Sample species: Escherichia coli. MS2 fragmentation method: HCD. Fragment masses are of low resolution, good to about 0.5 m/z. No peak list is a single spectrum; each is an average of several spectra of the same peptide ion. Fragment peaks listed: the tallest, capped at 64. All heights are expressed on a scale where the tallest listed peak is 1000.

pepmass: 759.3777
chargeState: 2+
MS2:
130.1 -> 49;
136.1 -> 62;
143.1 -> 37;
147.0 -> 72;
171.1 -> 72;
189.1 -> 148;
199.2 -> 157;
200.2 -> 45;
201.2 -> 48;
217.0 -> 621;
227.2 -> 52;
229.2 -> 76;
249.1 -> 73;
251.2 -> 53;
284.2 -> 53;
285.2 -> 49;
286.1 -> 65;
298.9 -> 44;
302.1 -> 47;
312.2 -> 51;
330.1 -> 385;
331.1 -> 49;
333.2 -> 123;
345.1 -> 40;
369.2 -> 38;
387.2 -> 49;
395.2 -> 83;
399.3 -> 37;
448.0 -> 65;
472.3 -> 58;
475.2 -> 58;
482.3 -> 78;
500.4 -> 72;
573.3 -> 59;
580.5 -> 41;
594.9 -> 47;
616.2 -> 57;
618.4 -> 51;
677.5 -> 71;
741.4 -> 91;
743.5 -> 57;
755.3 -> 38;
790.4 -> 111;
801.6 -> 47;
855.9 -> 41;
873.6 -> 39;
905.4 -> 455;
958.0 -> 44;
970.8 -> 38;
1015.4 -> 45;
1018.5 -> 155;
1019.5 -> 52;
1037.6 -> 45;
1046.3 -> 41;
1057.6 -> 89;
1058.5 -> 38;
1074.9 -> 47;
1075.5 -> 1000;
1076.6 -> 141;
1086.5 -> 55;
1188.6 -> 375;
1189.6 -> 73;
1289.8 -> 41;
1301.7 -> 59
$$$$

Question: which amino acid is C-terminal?
K, lysine.

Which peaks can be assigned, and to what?
1075.5 y9, 217.0 b2, 905.4 y7, 330.1 b3, 1188.6 y10, 199.2 b2-H2O, 1018.5 y8, 189.1 a2, 1076.6 y9 iso1, 333.2 y2, 790.4 y6, 1057.6 y9-H2O, 482.3 b5-H2O, 1189.6 y10 iso1, 147.0 y1, 500.4 b5, 1301.7 y11, 472.3 a5, 1019.5 y8 iso1, 312.2 b3-H2O, 130.1 y1-NH3, 594.9 y10++

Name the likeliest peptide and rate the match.
SEIIGIDINDDWK
Probability correct: 99%
Lower-ranked matches: none

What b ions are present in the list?
b2, b3 and b5.

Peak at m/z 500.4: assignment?
The annotation at m/z 500.4 is b5, which stands for the first 5 residues (SEIIG), charge 1+.

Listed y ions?
y1, y2, y6, y7, y8, y9, y10 and y11.